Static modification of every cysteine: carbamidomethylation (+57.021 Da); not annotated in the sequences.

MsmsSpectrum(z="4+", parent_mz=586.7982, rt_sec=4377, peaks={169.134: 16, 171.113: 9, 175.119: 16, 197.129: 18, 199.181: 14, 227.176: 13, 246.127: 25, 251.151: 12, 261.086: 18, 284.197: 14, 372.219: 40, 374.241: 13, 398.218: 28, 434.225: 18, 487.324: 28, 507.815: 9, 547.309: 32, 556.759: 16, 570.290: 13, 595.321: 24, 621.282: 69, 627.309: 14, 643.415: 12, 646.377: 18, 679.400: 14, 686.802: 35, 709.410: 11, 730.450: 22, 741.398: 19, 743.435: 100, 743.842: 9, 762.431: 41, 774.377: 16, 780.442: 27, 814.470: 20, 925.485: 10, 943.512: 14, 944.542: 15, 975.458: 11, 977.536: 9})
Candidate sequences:
  [Delta:H(2)C(2)]-TREGNDLYHEMIESGVINLK (30%)
Ions assigned:
mz,ion
374.24,y3
487.32,y4
643.42,y6
730.45,y7
975.46,b8
556.76,b9^2
621.28,b10^2
686.80,b11^2

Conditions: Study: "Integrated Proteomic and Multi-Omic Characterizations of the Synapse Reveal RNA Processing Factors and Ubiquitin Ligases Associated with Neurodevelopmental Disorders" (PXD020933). Organisms in this study: Homo sapiens and Mus musculus. The study maps the composition of the excitatory synapse by proteomics of postsynaptic density (PSD) preparations from human iPSC-derived induced neurons and third-trimester fetal human cortex. It also maps the interactors of the neurodevelopmental disorder proteins CUL3 and DDX3X by immunoprecipitation from adult mouse cortex, with IgG as control. Experimental condition: strain: hiPSC-derived induced neurons; material: induced neurons; time: 3 weeks; extract: postsynaptic density fraction. Proteins were cut into peptides with trypsin. The measurements used Q Exactive as the mass spectrometer and HCD for fragmentation.